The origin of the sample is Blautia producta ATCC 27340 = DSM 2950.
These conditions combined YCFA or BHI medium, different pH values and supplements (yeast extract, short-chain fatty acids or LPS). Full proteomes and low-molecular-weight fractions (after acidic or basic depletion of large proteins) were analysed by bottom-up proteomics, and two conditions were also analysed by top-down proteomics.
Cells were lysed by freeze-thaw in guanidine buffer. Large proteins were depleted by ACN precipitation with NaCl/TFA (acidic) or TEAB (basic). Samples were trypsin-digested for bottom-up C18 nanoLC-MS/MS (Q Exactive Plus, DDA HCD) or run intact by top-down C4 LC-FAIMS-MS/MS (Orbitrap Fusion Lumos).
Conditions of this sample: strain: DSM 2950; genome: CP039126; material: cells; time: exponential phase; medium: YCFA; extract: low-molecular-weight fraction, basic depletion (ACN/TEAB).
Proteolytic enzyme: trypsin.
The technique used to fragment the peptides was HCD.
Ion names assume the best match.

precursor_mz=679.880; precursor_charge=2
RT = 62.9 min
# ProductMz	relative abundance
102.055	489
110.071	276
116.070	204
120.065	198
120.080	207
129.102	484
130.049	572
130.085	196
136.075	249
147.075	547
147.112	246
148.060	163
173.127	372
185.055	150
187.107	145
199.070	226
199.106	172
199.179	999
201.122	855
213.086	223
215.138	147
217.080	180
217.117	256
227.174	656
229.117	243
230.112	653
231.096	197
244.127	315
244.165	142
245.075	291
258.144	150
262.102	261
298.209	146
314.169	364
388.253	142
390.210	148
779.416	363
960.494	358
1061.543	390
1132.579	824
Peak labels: a2 at 199.18; y10 at 1132.58; b2 at 227.17; E immonium at 102.06; y1-H2O at 129.10; y9 at 1061.54; y8 at 960.49; y1 at 147.11; y1-NH3 at 130.09; y2-NH3 at 258.14; b3 at 298.21; y3 at 388.25
Sequences that fit:
1. ILATSDQELLQK (confidence 90%)
Modified residues: none; Share of listed intensity explained: 38%; Protein: N5-carboxyaminoimidazole ribonucleotide mutase (purE, A0ABX6J5P3); Location: 128-139; Protein's organism: Blautia producta; Observed mass: 1357.745 Da; Order not shown by the fragments: S5-L9, L10-Q11